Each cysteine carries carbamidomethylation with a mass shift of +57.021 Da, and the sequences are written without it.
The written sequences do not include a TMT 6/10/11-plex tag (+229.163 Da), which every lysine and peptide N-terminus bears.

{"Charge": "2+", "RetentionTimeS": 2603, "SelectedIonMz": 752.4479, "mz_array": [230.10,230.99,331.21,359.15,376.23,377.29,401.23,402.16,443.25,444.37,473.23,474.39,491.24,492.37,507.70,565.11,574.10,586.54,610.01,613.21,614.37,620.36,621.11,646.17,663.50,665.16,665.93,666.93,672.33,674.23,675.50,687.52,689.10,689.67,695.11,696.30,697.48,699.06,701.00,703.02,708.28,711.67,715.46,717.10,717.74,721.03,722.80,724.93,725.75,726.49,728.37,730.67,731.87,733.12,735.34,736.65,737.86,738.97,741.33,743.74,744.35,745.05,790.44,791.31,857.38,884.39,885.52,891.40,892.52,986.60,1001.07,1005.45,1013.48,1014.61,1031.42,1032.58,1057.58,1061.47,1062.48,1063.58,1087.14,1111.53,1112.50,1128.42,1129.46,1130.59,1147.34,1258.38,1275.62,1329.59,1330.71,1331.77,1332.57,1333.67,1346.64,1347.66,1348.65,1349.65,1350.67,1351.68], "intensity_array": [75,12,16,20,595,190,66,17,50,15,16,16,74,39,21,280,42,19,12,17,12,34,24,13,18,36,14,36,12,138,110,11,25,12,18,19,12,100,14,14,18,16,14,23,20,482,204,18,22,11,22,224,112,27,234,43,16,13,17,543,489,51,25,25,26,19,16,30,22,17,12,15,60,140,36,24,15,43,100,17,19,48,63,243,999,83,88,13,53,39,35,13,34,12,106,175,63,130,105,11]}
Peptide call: GRGITGIEDK (prob. 99%)
Modified residues: only the fixed ones
Formula: C59[13C]8H116N16[15N]2O20
Error: -0.7 ppm
Backbone bonds with an ion: 6 of 9
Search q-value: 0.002
Protein: Transketolase (Tkt, P40142)
Position in protein: 245-254
Measured neutral mass: 1502.881 Da
Identified fragments:
376.23 → y1
491.24 → y2
620.36 → y3
790.44 → y5
891.40 → y6
1061.47 → y8
443.25 → b2
1013.48 → b8
1128.42 → b9
565.11 → b9++
1111.53 → b9-NH3
743.74 → prec-H2O++
744.35 → prec-NH3++
377.29 → y1 13C
444.37 → b2 13C

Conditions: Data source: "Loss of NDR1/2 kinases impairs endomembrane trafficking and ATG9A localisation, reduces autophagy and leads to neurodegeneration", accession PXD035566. The sample under study is from Mus musculus. The sample: strain: C57BL/6J background; material: hippocampus; time: postnatal day 20; extract: total proteome (phospho-enrichment flow-through), high-pH reversed-phase fraction; tmt mix: 5 control and 5 Ndr1/2 double knockout hippocampi; fraction: high-pH fraction 4. Proteins were subjected to digestion with trypsin. Data were collected with CID fragmentation on Orbitrap Eclipse. Fragment m/z values are accurate only to about 0.5.